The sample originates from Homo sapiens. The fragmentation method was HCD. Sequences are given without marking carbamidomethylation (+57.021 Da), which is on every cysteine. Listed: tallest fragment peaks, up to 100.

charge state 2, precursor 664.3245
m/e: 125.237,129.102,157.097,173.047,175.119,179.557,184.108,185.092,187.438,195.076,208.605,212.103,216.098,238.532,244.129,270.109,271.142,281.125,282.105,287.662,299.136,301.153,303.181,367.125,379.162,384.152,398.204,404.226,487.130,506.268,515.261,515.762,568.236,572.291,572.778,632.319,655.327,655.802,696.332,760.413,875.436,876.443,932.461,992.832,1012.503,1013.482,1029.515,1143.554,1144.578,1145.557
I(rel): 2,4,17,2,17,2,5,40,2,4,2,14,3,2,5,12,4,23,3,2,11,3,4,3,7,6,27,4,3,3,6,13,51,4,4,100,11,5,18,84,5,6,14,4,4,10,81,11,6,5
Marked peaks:
632.319 y5
760.413 y6
1029.515 y9
568.236 b6
185.092 b2
398.204 PGDK internal
281.125 b3-H2O
696.332 b7
175.119 y1
157.097 a2
932.461 y8
212.103 PN internal
270.109 PGD internal
655.327 p-H2O++
1143.554 y10
299.136 b3
379.162 b4-NH3
384.152 NPGD internal
515.261 y9++
184.108 PN-CO internal
244.129 DK internal
875.436 y7
303.181 y2
404.226 y3
271.142 a3
282.105 b3-NH3
301.153 GDK internal
Leading candidate: SPNPGDKPMTQR (confidence 99%)
Molecular formula: C54H90N18O19S; Calculated mass: 1326.6350 Da; Mass error: -0.4 ppm; Cleavages seen: 9 of 11